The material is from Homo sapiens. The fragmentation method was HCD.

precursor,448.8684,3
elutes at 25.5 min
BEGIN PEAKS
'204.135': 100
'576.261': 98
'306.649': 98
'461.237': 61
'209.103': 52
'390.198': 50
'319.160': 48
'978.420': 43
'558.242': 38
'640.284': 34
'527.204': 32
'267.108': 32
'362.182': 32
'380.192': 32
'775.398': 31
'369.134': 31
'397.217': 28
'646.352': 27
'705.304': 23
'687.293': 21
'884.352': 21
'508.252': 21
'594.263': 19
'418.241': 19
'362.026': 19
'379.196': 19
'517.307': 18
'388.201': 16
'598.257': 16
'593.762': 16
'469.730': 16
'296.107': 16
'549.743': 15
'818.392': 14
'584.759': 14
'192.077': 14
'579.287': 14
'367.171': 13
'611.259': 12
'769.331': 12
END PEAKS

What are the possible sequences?
SAAHC(cam)LEDAADGK, 99%

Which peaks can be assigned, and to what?
204.135 y(2); 576.261 y(6); 461.237 y(5); 209.103 int(AH); 390.198 y(4); 319.160 y(3); 978.420 y(9); 558.242 y(10)^2; 640.284 b(6); 527.204 b(5); 369.134 int(AHC(cam)); 705.304 y(7); 687.293 y(7)-H2O; 884.352 b(8); 594.263 y(11)^2 iso1; 593.762 y(11)^2; 818.392 y(8); 584.759 y(11)-H2O^2; 367.171 b(4); 769.331 b(7)

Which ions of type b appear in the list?
b4, b5, b6, b7 and b8.

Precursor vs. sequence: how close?
Theory gives m/z 448.8665; the error is then +4.3 ppm.